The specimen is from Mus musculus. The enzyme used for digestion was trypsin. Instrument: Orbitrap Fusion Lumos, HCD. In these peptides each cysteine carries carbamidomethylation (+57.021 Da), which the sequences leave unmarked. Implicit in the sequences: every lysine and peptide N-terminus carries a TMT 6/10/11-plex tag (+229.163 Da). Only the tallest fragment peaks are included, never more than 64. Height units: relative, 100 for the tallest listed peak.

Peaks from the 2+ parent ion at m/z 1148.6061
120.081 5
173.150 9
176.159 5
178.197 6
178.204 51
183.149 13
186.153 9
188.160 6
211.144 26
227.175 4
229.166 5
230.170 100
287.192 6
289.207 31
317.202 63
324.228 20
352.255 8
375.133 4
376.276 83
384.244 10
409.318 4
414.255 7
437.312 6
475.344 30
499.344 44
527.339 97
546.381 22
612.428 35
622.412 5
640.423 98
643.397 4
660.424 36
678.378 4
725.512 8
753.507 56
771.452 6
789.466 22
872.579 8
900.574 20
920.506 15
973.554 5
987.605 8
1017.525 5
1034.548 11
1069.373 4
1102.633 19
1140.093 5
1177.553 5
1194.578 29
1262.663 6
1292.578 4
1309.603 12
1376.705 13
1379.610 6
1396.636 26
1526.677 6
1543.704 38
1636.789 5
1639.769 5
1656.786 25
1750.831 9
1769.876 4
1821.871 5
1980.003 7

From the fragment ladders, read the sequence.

The precursor ion (m/z 1148.6061, charge 2+) has a neutral mass of 2295.198 Da.

y-ion ladder, read starting at the C-terminus, from H2O plus a proton (19.018):
y1 376.276: +357.258 = K(+229.16)
y2 475.344: +99.068 = V
y3 546.381: +71.037 = A
y4 660.424: +114.043 = N
y5 789.466: +129.042 = E
y6 920.506: +131.040 = M
y7 1034.548: +114.042 = N
y8 1194.578: +160.030 = C(+57.02)
y9 1309.603: +115.025 = D
y10 1396.636: +87.033 = S
y11 1543.704: +147.068 = F
y12 1656.786: +113.082 = L/I
y13 1769.876: +113.090 = L/I
y15 1980.003: +210.127 = a gap (could be L/I + P, in either order)
The gap from the last y ion to the whole peptide (MH+) is 316.20, which corresponds to S with the terminal +229.16

b-ion ladder, read starting at the N-terminus, from a single proton (1.007):
b1 317.202: +316.195 = S with the terminal +229.16
b2 414.255: +97.053 = P
b3 527.339: +113.084 = L/I
b4 640.423: +113.084 = L/I
b5 753.507: +113.084 = L/I
b6 900.574: +147.067 = F
b7 987.605: +87.031 = S
b8 1102.633: +115.028 = D
b9 1262.663: +160.030 = C(+57.02)
b10 1376.705: +114.042 = N
b12 1636.789: +260.084 = a gap (could be E + M, in either order)
b13 1750.831: +114.042 = N
b14 1821.871: +71.040 = A
Mass difference, last b ion to MH+ minus H2O: 456.32 = a gap (could be K(+229.16) + V, in either order)

Calculated mass 2295.201 Da; matched peptide SPLIIFSDCNMENAVK. Note that the steps do not separate L from I.

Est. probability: 0.99
Fragment annotation:
imm(F)	120.081
int. PL-CO	183.149
int. PL	211.144
int. LI	227.175
intact tag	230.170
a1	289.207
b1	317.202
int. PLI	324.228
int. NME	375.133
y1	376.276
b2	414.255
int. PLII	437.312
y2	475.344
a3	499.344
b3	527.339
y3	546.381
a4	612.428
b4-H2O	622.412
b4	640.423
y4-NH3	643.397
y4	660.424
a5	725.512
b5	753.507
y5-H2O	771.452
y5	789.466
a6	872.579
b6	900.574
y6	920.506
b7	987.605
y7-NH3	1017.525
y7	1034.548
b8	1102.633
prec-NH3^2	1140.093
y8-NH3	1177.553
y8	1194.578
b9	1262.663
y9-NH3	1292.578
y9	1309.603
b10	1376.705
y10-NH3	1379.610
y10	1396.636
y11-NH3	1526.677
y11	1543.704
b12	1636.789
y12-NH3	1639.769
y12	1656.786
b13	1750.831
y13	1769.876
b14	1821.871
y15	1980.003